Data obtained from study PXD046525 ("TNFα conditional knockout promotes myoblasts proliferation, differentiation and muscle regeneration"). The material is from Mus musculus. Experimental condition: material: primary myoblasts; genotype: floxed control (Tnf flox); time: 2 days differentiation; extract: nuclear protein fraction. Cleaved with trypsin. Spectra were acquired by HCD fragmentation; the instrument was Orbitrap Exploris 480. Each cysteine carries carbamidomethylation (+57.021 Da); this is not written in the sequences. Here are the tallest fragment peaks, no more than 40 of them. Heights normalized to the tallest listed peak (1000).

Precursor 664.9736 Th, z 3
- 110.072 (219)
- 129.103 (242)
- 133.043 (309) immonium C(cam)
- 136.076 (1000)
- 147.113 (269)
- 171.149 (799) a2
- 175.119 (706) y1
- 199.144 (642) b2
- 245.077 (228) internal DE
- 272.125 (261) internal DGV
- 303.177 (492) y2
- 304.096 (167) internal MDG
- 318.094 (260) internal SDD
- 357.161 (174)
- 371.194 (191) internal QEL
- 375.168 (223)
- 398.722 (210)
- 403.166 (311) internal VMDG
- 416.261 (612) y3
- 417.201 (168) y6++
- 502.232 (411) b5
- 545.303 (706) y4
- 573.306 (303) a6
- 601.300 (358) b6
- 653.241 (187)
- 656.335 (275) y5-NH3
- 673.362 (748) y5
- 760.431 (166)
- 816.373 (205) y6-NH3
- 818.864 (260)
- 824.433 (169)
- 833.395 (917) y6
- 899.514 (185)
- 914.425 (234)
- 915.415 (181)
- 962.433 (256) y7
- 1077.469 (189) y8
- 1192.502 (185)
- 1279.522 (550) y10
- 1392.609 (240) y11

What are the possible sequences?
VVMDGVISDDECQELQR [almost certain, 99%]

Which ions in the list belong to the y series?
y1, y2, y3, y4, y5, y6, y7, y8, y10 and y11.